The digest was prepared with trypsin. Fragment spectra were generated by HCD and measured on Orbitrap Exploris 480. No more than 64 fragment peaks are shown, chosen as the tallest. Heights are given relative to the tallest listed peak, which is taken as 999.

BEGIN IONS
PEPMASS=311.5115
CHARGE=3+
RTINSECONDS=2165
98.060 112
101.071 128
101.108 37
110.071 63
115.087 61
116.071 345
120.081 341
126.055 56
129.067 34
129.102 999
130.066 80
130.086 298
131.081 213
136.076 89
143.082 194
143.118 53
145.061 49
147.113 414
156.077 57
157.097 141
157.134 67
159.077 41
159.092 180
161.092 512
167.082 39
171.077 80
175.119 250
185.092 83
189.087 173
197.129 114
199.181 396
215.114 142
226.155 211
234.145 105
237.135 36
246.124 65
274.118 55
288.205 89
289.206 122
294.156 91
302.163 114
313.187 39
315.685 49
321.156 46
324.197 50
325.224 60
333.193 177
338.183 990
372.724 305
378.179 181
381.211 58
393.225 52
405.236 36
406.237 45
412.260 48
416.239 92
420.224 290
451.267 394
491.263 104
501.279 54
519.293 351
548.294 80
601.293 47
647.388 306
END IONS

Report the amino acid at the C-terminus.
Lysine, K.

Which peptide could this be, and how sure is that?
TSPKVSWK
Est. probability: 99%
Other contenders: nothing close

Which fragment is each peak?
y1+ at 147.113 | y2+ at 333.193 | y3+ at 420.224 | y4+ at 519.293 | y5+ at 647.388 | y5++ at 324.197 | y6++ at 372.724 | y7++ at 416.239 | b2+ at 189.087 | y1-H2O+ at 129.102 | y1-NH3+ at 130.086 | y4-H2O+ at 501.279 | y5-NH3++ at 315.685 | b2-H2O+ at 171.077 | a2+ at 161.092 | int(SPK) at 313.187 | int(PKV) at 325.224 | Imm-K at 101.108 | Imm-W at 159.092

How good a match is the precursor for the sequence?
The calculated m/z comes out at 311.5115, for an error of 0.0 ppm.

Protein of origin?
30K protein 2 (101735447, E5EVW2), residues 140 to 147; it is shared, with other genes numbering 3.